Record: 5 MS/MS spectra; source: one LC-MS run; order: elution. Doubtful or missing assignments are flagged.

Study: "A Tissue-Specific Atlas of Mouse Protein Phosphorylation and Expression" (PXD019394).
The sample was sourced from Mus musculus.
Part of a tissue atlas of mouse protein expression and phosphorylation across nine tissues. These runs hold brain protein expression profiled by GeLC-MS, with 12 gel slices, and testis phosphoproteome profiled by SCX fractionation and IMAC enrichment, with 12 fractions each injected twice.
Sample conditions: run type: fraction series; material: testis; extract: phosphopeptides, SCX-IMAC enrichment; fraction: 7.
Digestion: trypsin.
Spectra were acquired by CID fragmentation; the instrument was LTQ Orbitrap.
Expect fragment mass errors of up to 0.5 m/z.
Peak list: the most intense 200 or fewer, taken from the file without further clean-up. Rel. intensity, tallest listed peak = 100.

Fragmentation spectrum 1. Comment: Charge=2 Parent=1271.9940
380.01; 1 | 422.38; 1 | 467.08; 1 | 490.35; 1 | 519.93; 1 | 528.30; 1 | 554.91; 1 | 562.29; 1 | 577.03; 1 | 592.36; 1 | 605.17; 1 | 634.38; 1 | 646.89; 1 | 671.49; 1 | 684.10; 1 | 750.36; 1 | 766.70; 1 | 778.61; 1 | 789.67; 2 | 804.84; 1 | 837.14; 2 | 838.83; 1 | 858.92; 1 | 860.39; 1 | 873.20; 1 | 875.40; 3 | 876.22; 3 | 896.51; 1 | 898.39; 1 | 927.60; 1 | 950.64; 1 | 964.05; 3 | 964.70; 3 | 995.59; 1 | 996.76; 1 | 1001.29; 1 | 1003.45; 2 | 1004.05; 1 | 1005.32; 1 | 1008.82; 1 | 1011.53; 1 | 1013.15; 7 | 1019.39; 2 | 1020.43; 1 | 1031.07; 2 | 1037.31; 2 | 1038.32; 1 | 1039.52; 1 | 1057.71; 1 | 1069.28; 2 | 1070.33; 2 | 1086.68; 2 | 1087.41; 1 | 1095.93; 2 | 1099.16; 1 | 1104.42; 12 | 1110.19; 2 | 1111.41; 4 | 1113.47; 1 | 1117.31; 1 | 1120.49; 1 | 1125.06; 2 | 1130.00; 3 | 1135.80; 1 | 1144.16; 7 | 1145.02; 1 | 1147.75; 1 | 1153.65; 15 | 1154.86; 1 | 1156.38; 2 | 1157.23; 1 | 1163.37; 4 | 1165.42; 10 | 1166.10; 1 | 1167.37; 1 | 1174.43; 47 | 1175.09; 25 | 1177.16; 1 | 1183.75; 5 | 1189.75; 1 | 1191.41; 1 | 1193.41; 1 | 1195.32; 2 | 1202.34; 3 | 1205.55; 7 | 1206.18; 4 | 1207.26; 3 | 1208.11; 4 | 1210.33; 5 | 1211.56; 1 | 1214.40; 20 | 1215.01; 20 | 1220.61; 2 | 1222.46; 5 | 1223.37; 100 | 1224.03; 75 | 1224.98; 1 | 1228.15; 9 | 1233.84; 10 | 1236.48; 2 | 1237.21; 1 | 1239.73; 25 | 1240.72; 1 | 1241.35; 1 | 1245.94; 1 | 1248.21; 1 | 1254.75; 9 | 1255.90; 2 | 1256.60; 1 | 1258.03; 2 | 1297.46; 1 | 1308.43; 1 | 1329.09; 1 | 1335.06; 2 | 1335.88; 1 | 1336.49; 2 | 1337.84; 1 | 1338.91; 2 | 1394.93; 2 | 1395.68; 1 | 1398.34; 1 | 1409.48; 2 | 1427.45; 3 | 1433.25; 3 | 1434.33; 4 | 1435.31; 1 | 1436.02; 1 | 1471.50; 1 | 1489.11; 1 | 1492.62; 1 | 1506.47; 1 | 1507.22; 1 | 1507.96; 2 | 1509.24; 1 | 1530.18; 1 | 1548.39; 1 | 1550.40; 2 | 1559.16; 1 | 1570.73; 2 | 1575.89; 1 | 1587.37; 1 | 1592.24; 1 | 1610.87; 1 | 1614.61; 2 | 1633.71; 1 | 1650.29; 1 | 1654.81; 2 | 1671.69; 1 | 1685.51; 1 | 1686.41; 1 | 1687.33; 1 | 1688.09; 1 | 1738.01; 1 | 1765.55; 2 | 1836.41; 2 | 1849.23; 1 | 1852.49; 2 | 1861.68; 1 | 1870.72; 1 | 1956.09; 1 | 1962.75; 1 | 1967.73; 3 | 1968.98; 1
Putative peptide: AS[+79.9663]PALGSGHHDGSGDS[+79.9663]LEMSSLDR (25%); alternatively ASPALGS[+79.9663]GHHDGSGDS[+79.9663]LEMSSLDR (20%); alternatively AS[+79.9663]PALGSGHHDGSGDSLEMS[+79.9663]SLDR (10%); alternatively AS[+79.9663]PALGSGHHDGSGDSLEMSS[+79.9663]LDR (5%)
Same sequence; the site is what is uncertain.
Neutral mass: 2541.973 Da
Fragment annotation for the first candidate:
1223.37: precursor-H3PO4²⁺
1214.40: y10-H2O
1104.42: y21²⁺ or y22-H3PO4²⁺
1254.75: b13
1144.16: y22-H2O²⁺
1110.19: b11
1003.45: y19-H2O²⁺
1409.48: b15-NH3
1255.90: b13 M+1

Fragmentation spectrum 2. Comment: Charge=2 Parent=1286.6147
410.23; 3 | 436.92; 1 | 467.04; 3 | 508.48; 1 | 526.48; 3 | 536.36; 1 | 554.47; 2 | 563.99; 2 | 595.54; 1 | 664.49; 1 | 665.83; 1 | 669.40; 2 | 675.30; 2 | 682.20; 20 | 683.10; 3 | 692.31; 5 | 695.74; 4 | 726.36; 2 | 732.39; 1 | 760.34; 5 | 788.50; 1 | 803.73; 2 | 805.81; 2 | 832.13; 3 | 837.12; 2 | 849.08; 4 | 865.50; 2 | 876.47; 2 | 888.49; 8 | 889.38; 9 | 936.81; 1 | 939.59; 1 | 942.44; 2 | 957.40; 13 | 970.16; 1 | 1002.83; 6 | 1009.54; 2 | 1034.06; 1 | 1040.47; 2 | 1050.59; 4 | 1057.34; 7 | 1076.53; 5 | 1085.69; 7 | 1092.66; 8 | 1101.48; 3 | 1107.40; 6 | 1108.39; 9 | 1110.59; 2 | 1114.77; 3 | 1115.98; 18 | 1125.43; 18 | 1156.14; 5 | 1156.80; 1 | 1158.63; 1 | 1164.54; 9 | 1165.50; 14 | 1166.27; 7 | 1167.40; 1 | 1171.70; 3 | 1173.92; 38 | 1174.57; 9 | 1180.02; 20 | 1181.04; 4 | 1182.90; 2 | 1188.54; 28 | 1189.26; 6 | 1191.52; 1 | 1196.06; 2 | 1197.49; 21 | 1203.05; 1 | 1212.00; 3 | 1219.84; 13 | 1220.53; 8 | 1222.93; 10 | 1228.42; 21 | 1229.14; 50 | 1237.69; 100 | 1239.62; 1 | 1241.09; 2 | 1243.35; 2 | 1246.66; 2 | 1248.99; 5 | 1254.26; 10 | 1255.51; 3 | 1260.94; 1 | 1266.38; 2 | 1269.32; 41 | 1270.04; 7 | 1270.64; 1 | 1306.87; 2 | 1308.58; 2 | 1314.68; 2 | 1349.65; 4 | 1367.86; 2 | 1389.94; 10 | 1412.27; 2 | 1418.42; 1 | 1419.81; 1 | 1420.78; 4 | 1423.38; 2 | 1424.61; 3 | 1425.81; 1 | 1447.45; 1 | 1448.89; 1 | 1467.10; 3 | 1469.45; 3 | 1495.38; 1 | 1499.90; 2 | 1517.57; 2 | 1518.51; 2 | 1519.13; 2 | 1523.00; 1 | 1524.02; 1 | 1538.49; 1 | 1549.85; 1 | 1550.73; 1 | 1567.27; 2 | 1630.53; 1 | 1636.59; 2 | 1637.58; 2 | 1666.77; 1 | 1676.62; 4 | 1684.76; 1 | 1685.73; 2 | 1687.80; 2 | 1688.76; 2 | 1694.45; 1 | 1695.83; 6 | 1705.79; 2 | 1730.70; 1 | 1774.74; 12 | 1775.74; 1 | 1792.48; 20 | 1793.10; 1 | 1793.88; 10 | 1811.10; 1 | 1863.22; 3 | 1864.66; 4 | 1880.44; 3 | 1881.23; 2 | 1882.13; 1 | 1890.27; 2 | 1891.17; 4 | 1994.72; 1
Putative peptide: KPPPTGNPVS[+79.9663]PLSLGNSS[+79.9663]PPNQVK (80%); alternatively KPPPTGNPVS[+79.9663]PLSLGNS[+79.9663]SPPNQVK (15%)
Same sequence; the site is what is uncertain.
Neutral mass: 2571.215 Da
Fragment annotation for the first candidate:
1237.69: precursor-H3PO4²⁺
1173.92: y22²⁺ or y23-H3PO4²⁺
682.20: y6
1125.43: y21²⁺ or y22-H3PO4²⁺
957.40: b10-H3PO4
1222.93: y23²⁺
1220.53: y11
888.49: b9
1107.40: y10
1695.83: a17
692.31: b7
1076.53: y21-H3PO4²⁺
1420.78: y13
1050.59: y9
683.10: y6 M+1
1424.61: b15-H3PO4
1705.79: b17-H2O
1009.54: y10-H3PO4
1367.86: b14-H3PO4

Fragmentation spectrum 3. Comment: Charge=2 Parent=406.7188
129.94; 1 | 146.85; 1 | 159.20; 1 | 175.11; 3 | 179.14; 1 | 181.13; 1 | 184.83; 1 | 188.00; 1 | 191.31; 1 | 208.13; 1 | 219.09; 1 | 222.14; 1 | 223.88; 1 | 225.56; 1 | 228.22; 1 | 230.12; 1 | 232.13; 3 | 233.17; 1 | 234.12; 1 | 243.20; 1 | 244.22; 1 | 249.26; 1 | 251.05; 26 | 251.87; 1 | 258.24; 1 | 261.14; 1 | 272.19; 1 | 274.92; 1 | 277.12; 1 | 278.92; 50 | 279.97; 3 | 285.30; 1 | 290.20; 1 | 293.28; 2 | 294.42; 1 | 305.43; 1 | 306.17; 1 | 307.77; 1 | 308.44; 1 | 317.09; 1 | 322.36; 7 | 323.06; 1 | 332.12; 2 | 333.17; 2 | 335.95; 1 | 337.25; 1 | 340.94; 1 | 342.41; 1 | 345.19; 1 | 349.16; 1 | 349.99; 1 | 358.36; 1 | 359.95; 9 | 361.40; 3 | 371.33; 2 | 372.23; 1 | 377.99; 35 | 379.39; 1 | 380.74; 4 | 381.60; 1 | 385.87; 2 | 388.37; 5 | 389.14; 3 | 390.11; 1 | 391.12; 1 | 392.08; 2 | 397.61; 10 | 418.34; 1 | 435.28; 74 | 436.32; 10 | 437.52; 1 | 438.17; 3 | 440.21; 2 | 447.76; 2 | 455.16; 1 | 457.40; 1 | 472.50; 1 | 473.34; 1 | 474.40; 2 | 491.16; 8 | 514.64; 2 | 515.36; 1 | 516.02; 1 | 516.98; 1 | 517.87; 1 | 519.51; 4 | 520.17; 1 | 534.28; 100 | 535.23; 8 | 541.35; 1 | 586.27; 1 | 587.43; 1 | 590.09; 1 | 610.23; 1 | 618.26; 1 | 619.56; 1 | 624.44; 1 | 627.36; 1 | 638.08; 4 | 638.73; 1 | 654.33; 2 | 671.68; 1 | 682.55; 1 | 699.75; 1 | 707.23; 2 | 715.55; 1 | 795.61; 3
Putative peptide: SSPAPTPR (90%)
Mods: none | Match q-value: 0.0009 | Neutral mass: 811.423 Da
Fragment annotation:
397.61: precursor-H2O²⁺

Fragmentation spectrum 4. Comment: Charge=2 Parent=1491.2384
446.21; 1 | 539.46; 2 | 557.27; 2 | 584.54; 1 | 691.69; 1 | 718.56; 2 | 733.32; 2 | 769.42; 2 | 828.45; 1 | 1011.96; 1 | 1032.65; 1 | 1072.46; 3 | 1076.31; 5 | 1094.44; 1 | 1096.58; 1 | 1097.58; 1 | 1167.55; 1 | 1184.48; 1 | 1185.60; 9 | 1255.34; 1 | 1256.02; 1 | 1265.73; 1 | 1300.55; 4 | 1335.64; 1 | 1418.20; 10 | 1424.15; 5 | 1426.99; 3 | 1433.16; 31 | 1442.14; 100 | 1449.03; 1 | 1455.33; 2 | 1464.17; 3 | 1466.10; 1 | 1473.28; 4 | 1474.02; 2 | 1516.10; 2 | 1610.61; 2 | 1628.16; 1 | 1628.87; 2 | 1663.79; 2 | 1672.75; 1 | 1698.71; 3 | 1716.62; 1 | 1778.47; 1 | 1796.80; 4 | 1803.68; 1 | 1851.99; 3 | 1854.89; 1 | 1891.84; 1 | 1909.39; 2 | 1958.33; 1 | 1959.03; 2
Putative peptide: TRSPDVISS[+79.9663]ASTALSQDIPEIASEALSR (30%); alternatively TRSPDVIS[+79.9663]SASTALSQDIPEIASEALSR (25%); alternatively TRS[+79.9663]PDVISSASTALSQDIPEIASEALSR (10%); alternatively TRSPDVISSAS[+79.9663]TALSQDIPEIASEALSR (10%)
Same sequence; the site is what is uncertain.
Neutral mass: 2980.462 Da
Fragment annotation for the first candidate:
1442.14: precursor-H3PO4²⁺
1185.60: y11
1796.80: b17
1300.55: y12
1072.46: y10
1698.71: b17-H3PO4
1663.79: b16-H2O
1628.87: y15
1959.03: y19
769.42: b7
1891.84: b18-H2O
1094.44: b10

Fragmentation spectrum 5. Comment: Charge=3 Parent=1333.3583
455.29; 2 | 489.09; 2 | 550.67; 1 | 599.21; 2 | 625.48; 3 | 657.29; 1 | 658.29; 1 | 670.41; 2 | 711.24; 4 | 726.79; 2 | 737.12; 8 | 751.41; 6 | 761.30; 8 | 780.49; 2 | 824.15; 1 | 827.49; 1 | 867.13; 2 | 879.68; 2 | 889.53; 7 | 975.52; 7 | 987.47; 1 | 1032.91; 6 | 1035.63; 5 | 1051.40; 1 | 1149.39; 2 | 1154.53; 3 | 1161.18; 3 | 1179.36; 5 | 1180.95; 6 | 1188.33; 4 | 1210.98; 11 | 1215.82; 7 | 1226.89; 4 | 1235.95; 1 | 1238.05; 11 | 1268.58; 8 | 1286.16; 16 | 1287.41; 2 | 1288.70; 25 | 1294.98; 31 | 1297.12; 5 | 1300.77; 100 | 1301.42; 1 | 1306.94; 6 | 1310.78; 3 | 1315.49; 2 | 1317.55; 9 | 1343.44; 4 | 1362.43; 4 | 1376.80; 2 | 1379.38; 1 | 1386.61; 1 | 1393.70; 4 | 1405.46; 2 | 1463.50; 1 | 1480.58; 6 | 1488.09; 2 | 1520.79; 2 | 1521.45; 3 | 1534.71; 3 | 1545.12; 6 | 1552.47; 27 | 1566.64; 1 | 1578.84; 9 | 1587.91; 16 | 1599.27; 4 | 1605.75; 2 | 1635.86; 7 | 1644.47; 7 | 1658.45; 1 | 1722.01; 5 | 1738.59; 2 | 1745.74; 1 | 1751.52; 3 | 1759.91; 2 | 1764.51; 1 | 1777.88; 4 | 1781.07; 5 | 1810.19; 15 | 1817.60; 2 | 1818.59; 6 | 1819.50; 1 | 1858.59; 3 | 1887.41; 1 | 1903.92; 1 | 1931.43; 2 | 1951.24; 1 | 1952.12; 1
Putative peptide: S[+79.9663]TSLLELAPKPTSSINTIDTAPLSSVDSLINKFDSQK (40%); alternatively STS[+79.9663]LLELAPKPTSSINTIDTAPLSSVDSLINKFDSQK (35%); alternatively ST[+79.9663]SLLELAPKPTSSINTIDTAPLSSVDSLINKFDSQK (15%)
Same sequence; the site is what is uncertain.
Neutral mass: 3997.053 Da
Fragment annotation for the first candidate:
1300.77: precursor-H3PO4³⁺
1294.98: y11 or b25-NH3²⁺
1552.47: y29²⁺
1587.91: y30²⁺
1810.19: b34-H2O²⁺
1238.05: y35-H2O³⁺
1210.98: b24-H3PO4²⁺
1578.84: y30-H2O²⁺
1644.47: y31²⁺
889.53: y16²⁺
1032.91: y19²⁺
1480.58: y13
1297.12: y24²⁺
1393.70: y12
1777.88: y16
711.24: b6
1376.80: y12-NH3
1605.75: b15